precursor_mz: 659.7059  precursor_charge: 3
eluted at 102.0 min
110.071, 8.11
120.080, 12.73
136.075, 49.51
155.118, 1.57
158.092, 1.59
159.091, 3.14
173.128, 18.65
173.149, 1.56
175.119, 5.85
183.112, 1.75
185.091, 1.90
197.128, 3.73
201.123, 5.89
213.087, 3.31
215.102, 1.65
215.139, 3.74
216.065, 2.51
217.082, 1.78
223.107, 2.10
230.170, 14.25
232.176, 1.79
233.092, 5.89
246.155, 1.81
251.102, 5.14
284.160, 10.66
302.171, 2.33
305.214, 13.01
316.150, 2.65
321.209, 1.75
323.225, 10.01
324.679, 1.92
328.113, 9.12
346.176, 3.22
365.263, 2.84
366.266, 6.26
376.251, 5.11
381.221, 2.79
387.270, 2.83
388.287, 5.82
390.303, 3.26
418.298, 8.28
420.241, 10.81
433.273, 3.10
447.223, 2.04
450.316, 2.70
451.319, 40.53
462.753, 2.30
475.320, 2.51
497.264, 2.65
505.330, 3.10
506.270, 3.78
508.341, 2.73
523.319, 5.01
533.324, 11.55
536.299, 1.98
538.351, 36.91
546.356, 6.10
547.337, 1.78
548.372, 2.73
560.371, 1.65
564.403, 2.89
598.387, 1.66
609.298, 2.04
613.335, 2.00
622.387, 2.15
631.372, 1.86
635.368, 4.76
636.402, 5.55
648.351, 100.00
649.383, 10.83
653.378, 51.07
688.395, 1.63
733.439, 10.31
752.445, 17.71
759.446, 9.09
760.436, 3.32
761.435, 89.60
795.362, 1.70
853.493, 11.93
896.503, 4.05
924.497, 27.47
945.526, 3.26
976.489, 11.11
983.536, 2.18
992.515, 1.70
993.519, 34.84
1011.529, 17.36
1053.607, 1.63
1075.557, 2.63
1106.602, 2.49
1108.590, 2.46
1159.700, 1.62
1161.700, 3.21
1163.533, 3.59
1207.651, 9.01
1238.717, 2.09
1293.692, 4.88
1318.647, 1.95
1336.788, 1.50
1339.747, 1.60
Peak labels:
136.08 immonium Y
173.13 internal-SL-CO
183.11 internal-SL-H2O
197.13 internal-LT-H2O
201.12 internal-SL
215.10 internal-VD
215.14 internal-LT
223.11 internal-YS-CO
233.09 internal-YS-H2O
251.10 internal-YS
284.16 internal-SLT-H2O
302.17 internal-SLT
305.21 cleaved tag
316.15 internal-TVD
420.24 b1
451.32 y1
505.33 a2
533.32 b2
538.35 y2
635.37 y3-H2O
648.35 b3
653.38 y3
733.44 a4
752.45 y4
761.44 b4
853.49 y5
896.50 a5
924.50 b5
983.54 a6
993.52 b6-H2O
1011.53 b6
1053.61 y7
1106.60 b7-H2O
1207.65 b8-H2O
Best match: (tmtpro)-DIDIYSLTVDSK(tmtpro)
Assignment confidence: 99%
Next best: none
Formula: C76[13C]14H147N15[15N]4O29
Calculated monoisotopic mass: 1976.0963 Da
Explained intensity: 71%
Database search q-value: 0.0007
Protein: Inter-alpha-trypsin inhibitor heavy chain H4 (ITIH4, Q3T052)
Residues: 33-44
Species: Bos taurus
Observed mass: 1976.096 Da
Cleavage: one end was not made by the enzyme
Residues whose order the peaks leave open: none

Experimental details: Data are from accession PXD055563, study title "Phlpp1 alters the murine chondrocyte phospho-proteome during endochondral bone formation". Taxon: Mus musculus. Sample details: material: chondrocytes; extract: total protein (unenriched); fraction: 03. Protein digestion was performed with trypsin. Acquisition was done on Orbitrap Fusion Lumos.